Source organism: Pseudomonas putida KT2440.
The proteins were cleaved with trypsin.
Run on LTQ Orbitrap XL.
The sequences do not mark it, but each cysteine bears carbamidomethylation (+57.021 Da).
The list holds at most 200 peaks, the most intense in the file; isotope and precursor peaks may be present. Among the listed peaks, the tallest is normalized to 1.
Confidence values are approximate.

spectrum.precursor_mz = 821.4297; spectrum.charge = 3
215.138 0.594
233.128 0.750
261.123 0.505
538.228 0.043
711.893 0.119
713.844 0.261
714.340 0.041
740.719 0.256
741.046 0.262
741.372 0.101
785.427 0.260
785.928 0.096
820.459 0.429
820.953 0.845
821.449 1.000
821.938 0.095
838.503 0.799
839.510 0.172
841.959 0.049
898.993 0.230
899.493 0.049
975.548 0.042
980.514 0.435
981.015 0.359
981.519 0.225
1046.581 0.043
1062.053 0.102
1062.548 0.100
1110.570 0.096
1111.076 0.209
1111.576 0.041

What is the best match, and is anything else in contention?
ELPYYNLFFQTAHPPALELAK, probability 0.99

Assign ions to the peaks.
- 215.138: a2
- 233.128: PY-CO internal
- 261.123: PY internal
- 538.228: PYYN internal
- 711.893: y13^2
- 740.719: y19^3
- 785.427: y14^2
- 785.928: y14^2 M+1
- 838.503: y8
- 839.510: y8 M+1
- 841.959: y15^2
- 898.993: y16^2
- 899.493: y16^2 M+1
- 975.548: y9
- 980.514: y17^2
- 981.015: y17^2 M+1
- 981.519: y17^2 M+2
- 1046.581: y10
- 1062.053: y18^2
- 1062.548: y18^2 M+1
- 1110.570: y19^2
- 1111.076: y19^2 M+1
- 1111.576: y19^2 M+2